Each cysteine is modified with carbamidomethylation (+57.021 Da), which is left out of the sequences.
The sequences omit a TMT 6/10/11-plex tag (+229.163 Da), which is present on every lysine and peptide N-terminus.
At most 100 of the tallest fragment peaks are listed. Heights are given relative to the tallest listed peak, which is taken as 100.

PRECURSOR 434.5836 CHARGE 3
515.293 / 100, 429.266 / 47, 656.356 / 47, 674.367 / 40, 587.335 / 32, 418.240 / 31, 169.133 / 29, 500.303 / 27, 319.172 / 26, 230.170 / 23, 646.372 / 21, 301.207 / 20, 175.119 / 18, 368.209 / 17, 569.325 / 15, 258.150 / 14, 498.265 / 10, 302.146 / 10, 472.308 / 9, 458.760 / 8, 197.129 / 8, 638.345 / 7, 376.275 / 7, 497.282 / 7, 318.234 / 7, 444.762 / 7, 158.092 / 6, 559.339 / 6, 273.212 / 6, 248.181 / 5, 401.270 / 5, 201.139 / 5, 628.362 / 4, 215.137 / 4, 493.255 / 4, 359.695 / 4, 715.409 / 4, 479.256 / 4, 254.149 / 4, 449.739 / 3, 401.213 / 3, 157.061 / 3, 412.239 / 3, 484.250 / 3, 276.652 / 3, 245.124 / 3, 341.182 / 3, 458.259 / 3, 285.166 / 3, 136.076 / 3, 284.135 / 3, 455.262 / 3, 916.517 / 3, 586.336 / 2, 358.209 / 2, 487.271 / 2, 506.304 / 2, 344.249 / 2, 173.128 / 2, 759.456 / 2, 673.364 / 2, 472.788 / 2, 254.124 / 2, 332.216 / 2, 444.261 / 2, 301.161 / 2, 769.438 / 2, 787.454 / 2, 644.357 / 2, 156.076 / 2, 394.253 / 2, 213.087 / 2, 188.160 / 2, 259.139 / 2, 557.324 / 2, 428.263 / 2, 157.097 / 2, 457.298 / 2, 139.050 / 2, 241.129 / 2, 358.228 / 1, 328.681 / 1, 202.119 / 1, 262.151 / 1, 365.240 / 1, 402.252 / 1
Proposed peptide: AQASSIPVGSR 0.99
PTMs: only the fixed ones | Elemental formula: C52[13C]4H97N16[15N]O18 | Calculated monoisotopic mass: 1300.7302 Da | Intensity explained: 79% | Backbone bonds with an ion: 10 of 10 | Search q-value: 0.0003 | Protein: Tubulin-folding cofactor B (TBCB, Q99426) | Residues: 154-164 | Neutral mass: 1300.729 Da
Matched peaks: 157.097 int VG, 158.092 y1-NH3, 169.133 int PV-CO, 175.119 y1, 197.129 int PV, 230.170 whole tag, 245.124 y2-NH3, 254.149 int PVG, 258.150 y5^2+, 262.151 y2, 273.212 a1, 301.161 y3-H2O, 301.207 b1, 302.146 y3-NH3, 319.172 y3, 341.182 int PVGS, 358.209 y7^2+, 401.213 y4-NH3, 401.270 a2, 412.239 b2-NH3, 418.240 y4, 429.266 b2, 472.308 a3, 497.282 y5-H2O, 498.265 y5-NH3, 500.303 b3, 515.293 y5, 559.339 a4, 569.325 b4-H2O, 587.335 b4, 646.372 a5, 656.356 b5-H2O, 674.367 b5, 715.409 y7, 759.456 a6, 769.438 b6-H2O, 787.454 b6

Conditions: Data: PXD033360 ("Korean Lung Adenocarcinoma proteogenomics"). Sample origin: Homo sapiens. Peptides were generated by digestion with trypsin. Setup: Q Exactive, HCD.